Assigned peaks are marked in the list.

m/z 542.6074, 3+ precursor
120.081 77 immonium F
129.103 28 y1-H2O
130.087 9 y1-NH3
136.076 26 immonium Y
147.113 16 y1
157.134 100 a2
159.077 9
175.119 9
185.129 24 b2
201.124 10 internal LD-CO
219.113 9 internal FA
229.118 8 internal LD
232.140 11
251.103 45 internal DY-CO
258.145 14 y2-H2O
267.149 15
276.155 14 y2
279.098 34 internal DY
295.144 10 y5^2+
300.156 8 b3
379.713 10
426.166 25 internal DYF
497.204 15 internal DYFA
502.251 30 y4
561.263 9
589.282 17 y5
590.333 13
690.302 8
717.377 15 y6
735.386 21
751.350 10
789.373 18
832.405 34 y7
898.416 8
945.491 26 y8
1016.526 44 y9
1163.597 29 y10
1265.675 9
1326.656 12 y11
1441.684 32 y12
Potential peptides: {"ALDYFAIDKSPEEK": "very high"}
Molecular formula: C74H112N16O25 | Calculated monoisotopic mass: 1624.7985 Da | Error: +1.2 ppm | Bonds covered: 11 of 13 | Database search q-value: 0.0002 | From protein: Elongation factor TU, putative (Tb10.389.0070, Q388R1) | Location: 56-69 | Protein's organism: Trypanosoma brucei | Measured neutral mass: 1624.800 Da | Stretches of unproven order: A1-L2, P11-E12

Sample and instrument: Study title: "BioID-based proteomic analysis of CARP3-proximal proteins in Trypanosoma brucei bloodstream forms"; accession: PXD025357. This sample is of Trypanosoma brucei origin. Experimental condition: material: cells; time: bloodstream form. Proteins were cut into peptides with trypsin. Tandem mass spectra were obtained on Q Exactive. Note that fragments of known charge are reported as if singly charged.